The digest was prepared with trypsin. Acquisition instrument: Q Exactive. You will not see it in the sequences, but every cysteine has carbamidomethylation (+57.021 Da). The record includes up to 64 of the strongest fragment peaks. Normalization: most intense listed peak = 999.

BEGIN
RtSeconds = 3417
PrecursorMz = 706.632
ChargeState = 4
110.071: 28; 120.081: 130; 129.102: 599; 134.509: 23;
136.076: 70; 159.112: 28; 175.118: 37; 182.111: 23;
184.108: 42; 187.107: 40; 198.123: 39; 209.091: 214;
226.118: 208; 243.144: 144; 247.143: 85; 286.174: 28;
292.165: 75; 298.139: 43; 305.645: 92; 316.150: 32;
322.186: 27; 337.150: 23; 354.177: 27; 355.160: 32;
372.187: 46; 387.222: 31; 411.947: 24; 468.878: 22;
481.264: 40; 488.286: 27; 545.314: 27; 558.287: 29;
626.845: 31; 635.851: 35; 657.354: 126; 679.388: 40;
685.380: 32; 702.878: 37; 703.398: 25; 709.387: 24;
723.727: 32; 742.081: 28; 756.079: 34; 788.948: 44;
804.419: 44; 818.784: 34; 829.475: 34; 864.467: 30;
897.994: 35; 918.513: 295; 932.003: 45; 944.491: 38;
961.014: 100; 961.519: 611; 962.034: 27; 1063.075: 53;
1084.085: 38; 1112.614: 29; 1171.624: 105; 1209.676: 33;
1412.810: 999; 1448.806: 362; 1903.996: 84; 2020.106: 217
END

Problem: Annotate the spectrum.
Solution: 120.081 imm(F), 136.076 imm(Y), 159.112 int SV-CO, 175.118 y1, 187.107 int SV, 198.123 y4^3, 226.118 b2-NH3, 243.144 b2, 247.143 y3^2, 286.174 int SVV, 292.165 int YK, 298.139 int ESV-H2O, 316.150 int ESV, 322.186 y2, 354.177 b3-H2O, 355.160 b3-NH3, 372.187 b3, 481.264 y8^2, 488.286 int KPVY, 545.314 y9^2, 558.287 b5, 626.845 y10^2, 657.354 b6, 679.388 y5, 756.079 y19^3, 788.948 y13^2, 804.419 b7, 864.467 y7, 932.003 b16^2, 944.491 y8-NH3, 961.014 y16^2, 961.519 y8, 1084.085 y18^2, 1448.806 y12, 1903.996 y16-NH3, 2020.106 y17

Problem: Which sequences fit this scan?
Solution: NKESVVFVQTDKPVYKPGQSVK[Carbamyl]FR
Probability: 0.85
Next best: none of these [0.15]

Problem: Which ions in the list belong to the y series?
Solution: y1, y2, y3, y4, y5, y7, y8, y9, y10, y12, y13, y16, y17, y18 and y19.